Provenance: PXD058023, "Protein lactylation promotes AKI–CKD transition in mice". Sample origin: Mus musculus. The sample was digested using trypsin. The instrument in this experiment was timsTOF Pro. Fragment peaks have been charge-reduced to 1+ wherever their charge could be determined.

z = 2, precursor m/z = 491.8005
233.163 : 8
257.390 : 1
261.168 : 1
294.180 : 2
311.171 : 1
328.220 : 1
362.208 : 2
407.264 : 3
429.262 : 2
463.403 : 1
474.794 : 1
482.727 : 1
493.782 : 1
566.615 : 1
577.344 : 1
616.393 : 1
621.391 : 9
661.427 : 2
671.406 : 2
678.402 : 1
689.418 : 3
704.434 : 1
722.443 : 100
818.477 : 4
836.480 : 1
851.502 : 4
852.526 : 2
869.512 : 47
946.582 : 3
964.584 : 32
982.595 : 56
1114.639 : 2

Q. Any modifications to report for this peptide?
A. Yes - hydroxyisobutyrylation on K4.

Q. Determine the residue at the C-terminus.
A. K = lysine.

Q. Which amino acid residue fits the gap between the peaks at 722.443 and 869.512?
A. With a residue mass of 147.068, phenylalanine (F) matches the gap of 147.069.

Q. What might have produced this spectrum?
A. LFTK[hydroxyisobutyryl]LFK
Assignment confidence: good

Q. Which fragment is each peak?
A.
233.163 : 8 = a_2
257.390 : 1 = none
261.168 : 1 = none
294.180 : 2 = y_2
311.171 : 1 = none
328.220 : 1 = K[hydroxyisobutyryl]L internal
362.208 : 2 = b_3
407.264 : 3 = y_3
429.262 : 2 = none
463.403 : 1 = none
474.794 : 1 = none
482.727 : 1 = none
493.782 : 1 = none
566.615 : 1 = none
577.344 : 1 = none
616.393 : 1 = none
621.391 : 9 = y_4
661.427 : 2 = a_5
671.406 : 2 = b_5-H2O
678.402 : 1 = none
689.418 : 3 = b_5
704.434 : 1 = y_5-H2O
722.443 : 100 = y_5
818.477 : 4 = b_6-H2O
836.480 : 1 = b_6
851.502 : 4 = y_6-H2O
852.526 : 2 = none
869.512 : 47 = y_6
946.582 : 3 = none
964.584 : 32 = none
982.595 : 56 = precursor
1114.639 : 2 = none

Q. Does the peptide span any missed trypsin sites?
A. Zero missed sites.

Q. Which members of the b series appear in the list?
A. b3, b5 and b6.

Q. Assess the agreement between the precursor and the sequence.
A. The m/z calculates to 491.8022, so the error is -3.5 ppm.

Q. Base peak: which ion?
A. The annotation at m/z 722.443 is y_5, which stands for the last 5 residues (TKLFK), charge 1+.